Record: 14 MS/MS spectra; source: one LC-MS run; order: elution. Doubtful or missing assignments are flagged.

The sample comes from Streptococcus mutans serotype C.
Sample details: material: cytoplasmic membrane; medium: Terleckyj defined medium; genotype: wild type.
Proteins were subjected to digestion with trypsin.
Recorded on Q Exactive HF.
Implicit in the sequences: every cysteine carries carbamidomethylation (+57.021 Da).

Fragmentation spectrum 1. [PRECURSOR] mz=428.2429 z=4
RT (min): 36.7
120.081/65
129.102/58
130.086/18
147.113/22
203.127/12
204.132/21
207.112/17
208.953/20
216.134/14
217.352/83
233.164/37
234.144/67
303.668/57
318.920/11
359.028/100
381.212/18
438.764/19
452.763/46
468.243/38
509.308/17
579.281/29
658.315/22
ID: IFHKHQLIPQSFSK, probability 90%
Cleavages seen: 6 of 13
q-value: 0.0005
Source protein: Polyphosphate polymerase domain-containing protein (IGS65_008905, A0AAX1K205)
Location: 217-230
Organism: Streptococcus mutans
Residues whose order the peaks leave open: I1-L7, P9-Q10
Peak annotations: 234.144 y2, 120.081 imm. F, 129.102 y1-18, 452.763 b7^2, 468.243 y4, 233.164 a2, 579.281 y5-17, 147.113 y1, 381.212 y3, 130.086 y1-17, 509.308 b8^2, 216.134 y2-18

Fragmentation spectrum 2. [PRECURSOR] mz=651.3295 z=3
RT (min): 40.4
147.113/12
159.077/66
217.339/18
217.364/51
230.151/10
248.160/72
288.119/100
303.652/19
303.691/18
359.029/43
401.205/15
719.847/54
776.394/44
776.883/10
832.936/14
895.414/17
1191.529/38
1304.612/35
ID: TGEILATSQRPSFNSDTK, probability 90%
Cleavages seen: 7 of 17
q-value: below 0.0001
Source protein: Penicillin-binding protein PBP2X (pbp2x, A0AAX1K0V7)
Location: 299-316
Organism: Streptococcus mutans
Residues whose order the peaks leave open: T1-G2, A6-R10, P11-D16
Peak annotations: 288.119 b3, 248.160 y2, 159.077 b2, 719.847 y13^2, 776.394 y14^2, 895.414 y8, 401.205 b4, 832.936 y15^2, 147.113 y1, 230.151 y2-18

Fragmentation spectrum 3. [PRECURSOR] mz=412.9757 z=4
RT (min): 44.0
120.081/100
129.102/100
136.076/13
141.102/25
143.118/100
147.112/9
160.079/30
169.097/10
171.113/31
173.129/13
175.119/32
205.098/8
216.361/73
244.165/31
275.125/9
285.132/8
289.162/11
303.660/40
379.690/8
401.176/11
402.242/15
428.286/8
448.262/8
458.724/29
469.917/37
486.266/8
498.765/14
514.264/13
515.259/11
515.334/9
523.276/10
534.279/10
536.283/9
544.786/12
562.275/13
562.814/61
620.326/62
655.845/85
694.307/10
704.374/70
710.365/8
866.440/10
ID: AGLPADKYLERYPR, probability 90%
Cleavages seen: 6 of 13
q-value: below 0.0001
Source protein: ABC-type quaternary amine transporter (IGS65_002770, A0AAX1K4H2)
Location: 121-134
Organism: Streptococcus mutans
Residues whose order the peaks leave open: A1-L3, Y8-P13
Peak annotations: 655.845 y10^2, 704.374 y11^2, 620.326 y9^2, 562.814 y8^2, 469.917 y11^3, 175.119 y1, 498.765 y7^2, 136.076 imm. Y

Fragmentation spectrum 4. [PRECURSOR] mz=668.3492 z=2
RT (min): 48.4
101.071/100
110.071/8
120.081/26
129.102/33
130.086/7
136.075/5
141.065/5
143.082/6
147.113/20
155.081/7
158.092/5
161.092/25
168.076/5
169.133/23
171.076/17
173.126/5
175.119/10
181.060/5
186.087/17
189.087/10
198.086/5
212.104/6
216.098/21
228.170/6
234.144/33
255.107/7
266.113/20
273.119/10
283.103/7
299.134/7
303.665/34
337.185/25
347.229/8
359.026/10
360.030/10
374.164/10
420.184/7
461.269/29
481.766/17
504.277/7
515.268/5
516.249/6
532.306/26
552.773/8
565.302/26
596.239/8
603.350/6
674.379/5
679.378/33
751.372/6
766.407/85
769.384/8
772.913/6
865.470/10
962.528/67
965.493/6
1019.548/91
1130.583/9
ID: TSQGPVSFANISK, probability 99%
Cleavages seen: 11 of 12
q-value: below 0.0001
Source protein: Amino acid permease (IGS65_001410, A0AAX1K3E6)
Location: 190-202
Organism: Streptococcus mutans
Residues whose order the peaks leave open: T1-S2
Peak annotations: 101.071 imm. Q, 1019.548 y10, 766.407 y7, 962.528 y9, 234.144 y2, 129.102 y1-18, 679.378 y6, 461.269 y4, 565.302 y11-18^2, 532.306 y5, 120.081 imm. F, 161.092 a2, 216.098 SQ internal, 147.113 y1, 186.087 QG internal, 481.766 y9^2, 171.076 b2-18, 273.119 SQG internal, 374.164 b4, 189.087 b2, 865.470 y8, 1130.583 y11-17, 347.229 y3, 155.081 GP internal, 130.086 y1-17, 299.134 b3-18, 420.184 SFAN internal, 255.107 SQG-18 internal, 158.092 QG-28 internal, 198.086 SQ-18 internal

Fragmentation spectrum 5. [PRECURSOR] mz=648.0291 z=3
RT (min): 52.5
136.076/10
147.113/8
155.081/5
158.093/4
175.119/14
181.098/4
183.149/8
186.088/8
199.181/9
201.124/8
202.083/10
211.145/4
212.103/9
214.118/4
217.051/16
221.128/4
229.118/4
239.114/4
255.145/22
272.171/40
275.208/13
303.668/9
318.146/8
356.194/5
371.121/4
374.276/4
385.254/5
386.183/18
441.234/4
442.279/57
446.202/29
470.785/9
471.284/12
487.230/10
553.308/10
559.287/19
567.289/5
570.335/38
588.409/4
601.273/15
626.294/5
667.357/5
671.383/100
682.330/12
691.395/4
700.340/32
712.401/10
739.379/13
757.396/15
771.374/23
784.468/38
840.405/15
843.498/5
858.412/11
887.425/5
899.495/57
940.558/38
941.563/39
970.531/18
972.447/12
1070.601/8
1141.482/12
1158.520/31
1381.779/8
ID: IGAVEMLAPTLLTADLWK, probability 40%
Peak annotations: 671.383 y12^2, 941.563 y8-18, 570.335 y10-18^2, 471.284 y8-18^2, 147.113 y1, 1381.779 b14
Probable second peptide in the scan: TFHTGGVASNADITQGLPR (3+), giving 175.119 y1, 272.171 y2, 385.254 y3, 386.183 b3, 442.279 y4, 487.230 b4, 601.273 b6, 700.340 b7, 771.374 b8, 784.468 y7, 858.412 b9, 899.495 y8, 970.531 y9, 972.447 b10, 1158.520 b12

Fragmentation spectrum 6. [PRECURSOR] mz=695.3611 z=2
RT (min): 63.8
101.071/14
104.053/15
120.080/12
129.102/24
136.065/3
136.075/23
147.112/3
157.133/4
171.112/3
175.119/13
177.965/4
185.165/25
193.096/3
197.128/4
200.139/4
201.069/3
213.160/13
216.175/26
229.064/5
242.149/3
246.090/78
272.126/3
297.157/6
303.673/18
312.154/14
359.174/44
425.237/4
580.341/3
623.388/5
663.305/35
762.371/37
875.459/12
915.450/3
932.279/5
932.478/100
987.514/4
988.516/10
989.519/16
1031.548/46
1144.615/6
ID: MNLVGIVGTNSER, probability 99%
Cleavages seen: 7 of 12
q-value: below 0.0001
Source protein: NADPH-dependent FMN reductase-like domain-containing protein (SMU_179, Q8DW89)
Location: 1-13
Organism: Streptococcus mutans
Residues whose order the peaks leave open: M1-N2, G8-E12
Peak annotations: 932.478 y9, 246.090 b2, 1031.548 y10, 359.174 b3, 762.371 y7, 663.305 y6, 185.165 LV-28 internal, 104.053 imm. M, 175.119 y1, 213.160 LV internal, 875.459 y8, 229.064 b2-17, 915.450 y9-17, 171.112 GI internal

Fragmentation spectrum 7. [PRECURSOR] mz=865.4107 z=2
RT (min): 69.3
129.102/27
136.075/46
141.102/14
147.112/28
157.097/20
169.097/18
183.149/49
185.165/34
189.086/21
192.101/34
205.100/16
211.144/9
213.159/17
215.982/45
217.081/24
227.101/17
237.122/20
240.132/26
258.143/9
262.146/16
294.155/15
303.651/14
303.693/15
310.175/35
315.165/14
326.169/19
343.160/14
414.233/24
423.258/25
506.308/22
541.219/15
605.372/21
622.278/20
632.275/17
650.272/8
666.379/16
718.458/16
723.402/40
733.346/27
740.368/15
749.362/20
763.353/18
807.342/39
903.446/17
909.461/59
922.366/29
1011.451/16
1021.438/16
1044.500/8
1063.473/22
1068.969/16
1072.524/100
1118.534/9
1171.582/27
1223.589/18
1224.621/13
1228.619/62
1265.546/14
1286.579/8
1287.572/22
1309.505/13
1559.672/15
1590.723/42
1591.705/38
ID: SEDGLGVYGEGSGVIYK, probability 90%
Cleavages seen: 10 of 16
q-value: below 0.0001
Source protein: Trypsin-like peptidase domain-containing protein (IGS65_007600, A0AAX1K1I7)
Location: 98-114
Organism: Streptococcus mutans
Residues whose order the peaks leave open: S1-E2, D3-L5, G9-E10, S12-V14
Peak annotations: 1072.524 y10, 1228.619 y12, 909.461 y9, 136.075 imm. Y, 723.402 y7, 310.175 y2, 147.112 y1, 1171.582 y11, 129.102 y1-18, 423.258 y3, 217.081 b2, 189.086 a2, 666.379 y6, 541.219 b6-18, 343.160 DGLG internal
Probable second peptide in the scan: YTPAAVYTHPEVAMCGITEEQAR (3+), giving 733.346 y6, 903.446 y8, 1063.473 y9, 1590.723 y14

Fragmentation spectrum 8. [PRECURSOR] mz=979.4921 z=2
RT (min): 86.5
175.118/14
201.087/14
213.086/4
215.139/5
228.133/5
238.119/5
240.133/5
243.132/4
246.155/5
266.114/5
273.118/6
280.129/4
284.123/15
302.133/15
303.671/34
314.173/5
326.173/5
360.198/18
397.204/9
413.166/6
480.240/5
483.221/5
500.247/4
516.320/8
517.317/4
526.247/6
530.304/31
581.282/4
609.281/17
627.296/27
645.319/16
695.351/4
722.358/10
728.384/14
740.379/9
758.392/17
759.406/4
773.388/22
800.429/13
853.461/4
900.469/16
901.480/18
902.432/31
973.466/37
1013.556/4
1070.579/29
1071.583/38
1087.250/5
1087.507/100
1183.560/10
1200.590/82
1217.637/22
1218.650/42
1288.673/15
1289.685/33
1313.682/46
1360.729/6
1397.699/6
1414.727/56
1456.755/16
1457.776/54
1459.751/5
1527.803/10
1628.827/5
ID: ETAELTLLNAEQDAVNAR, probability 99%
Cleavages seen: 12 of 17
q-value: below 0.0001
Source protein: Ribonuclease Y (rny, Q8DVK7)
Location: 31-48
Organism: Streptococcus mutans
Residues whose order the peaks leave open: E1-A3, T6-L7, Q12-D13, A14-V15
Peak annotations: 1087.507 y10, 1200.590 y11, 1414.727 y13, 973.466 y9, 530.304 y5, 902.432 y8, 627.296 b6-18, 773.388 y7, 360.198 y3, 758.392 b7, 302.133 b3, 284.123 b3-18, 201.087 AE internal, 175.118 y1, 1527.803 y14, 1183.560 y11-17, 740.379 b7-18, 526.247 b5-18, 1397.699 y13-17, 413.166 b4-18, 215.139 LT internal, 228.133 LN internal, 246.155 y2, 853.461 b8-18, 213.086 b2-18, 243.132 EL internal

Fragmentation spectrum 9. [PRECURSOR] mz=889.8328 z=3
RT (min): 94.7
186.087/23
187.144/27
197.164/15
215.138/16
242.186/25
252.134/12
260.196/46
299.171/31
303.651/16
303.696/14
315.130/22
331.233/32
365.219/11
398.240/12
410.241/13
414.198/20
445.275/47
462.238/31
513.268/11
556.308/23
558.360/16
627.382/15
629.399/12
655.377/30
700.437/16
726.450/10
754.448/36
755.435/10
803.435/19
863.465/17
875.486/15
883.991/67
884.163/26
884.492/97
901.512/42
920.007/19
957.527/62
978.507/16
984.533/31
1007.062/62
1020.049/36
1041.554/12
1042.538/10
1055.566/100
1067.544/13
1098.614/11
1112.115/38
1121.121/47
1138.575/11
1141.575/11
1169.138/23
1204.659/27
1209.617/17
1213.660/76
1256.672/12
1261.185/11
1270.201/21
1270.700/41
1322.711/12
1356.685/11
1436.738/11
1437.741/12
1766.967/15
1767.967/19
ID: KLGQEVVFPGVTRGEQLEAAINALK, probability 99%
Cleavages seen: 17 of 24
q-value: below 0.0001
Source protein: Phosphoglycerate kinase (pgk, A0AAX1K193)
Location: 84-108
Organism: Streptococcus mutans
Residues whose order the peaks leave open: G3-Q4, P9-R13, G14-Q16
Peak annotations: 1055.566 b20^2, 884.492 b8-17, 1213.660 y23^2, 883.991 y17^2, 1007.062 y19^2, 957.527 y18^2, 445.275 y4, 1121.121 y21^2, 260.196 y2, 901.512 b8, 1270.700 y24^2 M+1, 1112.115 b21^2, 1020.049 b19^2, 754.448 b7, 331.233 y3, 984.533 b18^2, 299.171 LGQ internal, 655.377 b6, 1204.659 b23^2, 884.163 precursor-17^3, 242.186 b2, 556.308 b5, 1169.138 b22^2, 186.087 GQ internal, 315.130 GQE internal, 1270.201 y24^2, 414.198 GQEV internal, 920.007 b17^2, 1767.967 y17 M+1, 863.465 b16^2, 558.360 y5, 700.437 y7, 875.486 y17-17^2, 627.382 a6, 1766.967 y17, 410.241 b4-17, 1256.672 y12, 629.399 y6, 1261.185 b24^2, 726.450 a7

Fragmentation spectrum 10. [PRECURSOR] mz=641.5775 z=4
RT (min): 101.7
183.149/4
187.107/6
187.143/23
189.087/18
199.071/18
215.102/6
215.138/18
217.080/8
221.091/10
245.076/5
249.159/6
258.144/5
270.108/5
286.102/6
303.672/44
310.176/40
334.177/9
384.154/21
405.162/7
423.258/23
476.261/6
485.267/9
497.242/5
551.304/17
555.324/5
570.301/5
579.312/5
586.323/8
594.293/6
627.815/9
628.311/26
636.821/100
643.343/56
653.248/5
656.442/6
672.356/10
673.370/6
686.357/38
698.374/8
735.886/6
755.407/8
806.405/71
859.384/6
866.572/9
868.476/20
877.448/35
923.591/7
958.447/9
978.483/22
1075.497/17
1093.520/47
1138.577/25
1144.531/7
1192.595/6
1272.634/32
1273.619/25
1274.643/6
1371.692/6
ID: KWVHFGLTSTDVVDTAYGYLYK, probability 99%
Cleavages seen: 16 of 21
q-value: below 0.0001
Source protein: Adenylosuccinate lyase (purB, P72478)
Location: 86-107
Organism: Streptococcus mutans
Residues whose order the peaks leave open: K1-H4, S9-T10, Y21-K22
Peak annotations: 636.821 b11^2, 806.405 y6, 643.343 y5, 1093.520 y9, 310.176 y2, 686.357 b12^2, 877.448 y7, 1272.634 b11, 628.311 b11-17^2, 423.258 y3, 187.143 LT-28 internal, 978.483 y8, 384.154 YGY internal, 868.476 b7, 215.138 LT internal, 189.087 TS internal, 199.071 TD-18 internal, 551.304 b4, 1075.497 y9-18, 221.091 YG internal, 627.815 b11-18^2, 485.267 b8^2, 334.177 GYL internal, 217.080 TD internal, 586.323 y4, 698.374 b5, 755.407 b6, 405.162 TSTD internal, 1192.595 y10, 215.102 DV internal, 476.261 b8-18^2, 1371.692 b12, 735.886 b13^2, 187.107 DV-28 internal, 1274.643 y11-17, 570.301 b10-18^2, 579.312 b10^2

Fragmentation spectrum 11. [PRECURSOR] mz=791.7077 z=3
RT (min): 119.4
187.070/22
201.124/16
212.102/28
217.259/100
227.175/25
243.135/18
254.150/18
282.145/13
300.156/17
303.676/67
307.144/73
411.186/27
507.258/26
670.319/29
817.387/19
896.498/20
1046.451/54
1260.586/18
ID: EGIELPNSSWTLNDFYSICK, probability 90%
Cleavages seen: 8 of 19
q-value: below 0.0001
Source protein: Extracellular solute-binding protein (IGS65_008825, A0AAX1K1Z1)
Location: 170-189
Organism: Streptococcus mutans
Residues whose order the peaks leave open: E1-G2, E4-W10, T11-L12, N13-D14, S17-I18, C19-K20
Peak annotations: 307.144 y2, 1046.451 y8, 670.319 y5, 212.102 PN internal, 411.186 b4-18, 507.258 y4, 187.070 b2, 817.387 y6, 243.135 IE internal, 1260.586 y10, 300.156 b3, 201.124 SI internal, 282.145 b3-18

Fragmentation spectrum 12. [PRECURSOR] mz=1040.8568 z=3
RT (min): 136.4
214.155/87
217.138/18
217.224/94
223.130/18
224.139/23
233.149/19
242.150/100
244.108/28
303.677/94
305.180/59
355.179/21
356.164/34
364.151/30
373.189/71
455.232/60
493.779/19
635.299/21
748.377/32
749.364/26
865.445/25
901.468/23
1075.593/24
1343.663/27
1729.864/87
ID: QLMVYEALGWEAPAFAHMTLIINSETGK, probability 90%
Cleavages seen: 7 of 27
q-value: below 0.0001
Source protein: Glutamate--tRNA ligase (gltX, Q8DVX9)
Location: 227-254
Organism: Streptococcus mutans
Residues whose order the peaks leave open: Q1-L2, V4-A12, P13-M18, T19-I21, N23-E25, T26-K28
Peak annotations: 242.150 b2, 214.155 a2, 1729.864 y16, 373.189 b3, 455.232 b4-17, 305.180 y3, 356.164 b3-17, 748.377 y7, 244.108 GW internal, 865.445 y16^2, 1075.593 y10, 224.139 b2-18, 355.179 b3-18, 635.299 y6

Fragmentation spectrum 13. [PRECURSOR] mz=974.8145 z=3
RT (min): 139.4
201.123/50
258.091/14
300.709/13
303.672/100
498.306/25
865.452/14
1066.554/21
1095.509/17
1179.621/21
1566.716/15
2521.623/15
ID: SITDPCLGWENTQQLIYEIYHTLK, probability 60%
Peak annotations: 201.123 b2, 498.306 y4, 1066.554 y8, 1179.621 y9

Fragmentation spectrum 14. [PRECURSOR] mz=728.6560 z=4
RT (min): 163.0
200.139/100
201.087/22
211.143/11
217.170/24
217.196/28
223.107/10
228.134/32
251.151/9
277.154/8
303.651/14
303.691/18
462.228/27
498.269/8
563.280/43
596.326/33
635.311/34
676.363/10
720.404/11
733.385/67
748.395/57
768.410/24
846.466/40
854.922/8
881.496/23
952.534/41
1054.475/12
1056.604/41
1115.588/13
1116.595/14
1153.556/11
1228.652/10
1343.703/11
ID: NIPVITEVELAYLISEAPIIGITGSNGK, probability 90%
Cleavages seen: 8 of 27
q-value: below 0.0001
Source protein: UDP-N-acetylmuramoylalanine--D-glutamate ligase (murD, Q8DVE3)
Location: 96-123
Organism: Streptococcus mutans
Residues whose order the peaks leave open: N1-I2, P3-I14, S15-A17, P18-I19, G24-K28
Peak annotations: 200.139 a2, 733.385 y8, 563.280 y6, 1056.604 y11, 846.466 y9, 228.134 b2, 462.228 y5, 201.087 EA internal, 1343.703 y14, 211.143 IP internal, 223.107 y5-17^2, 676.363 y7, 277.154 YL internal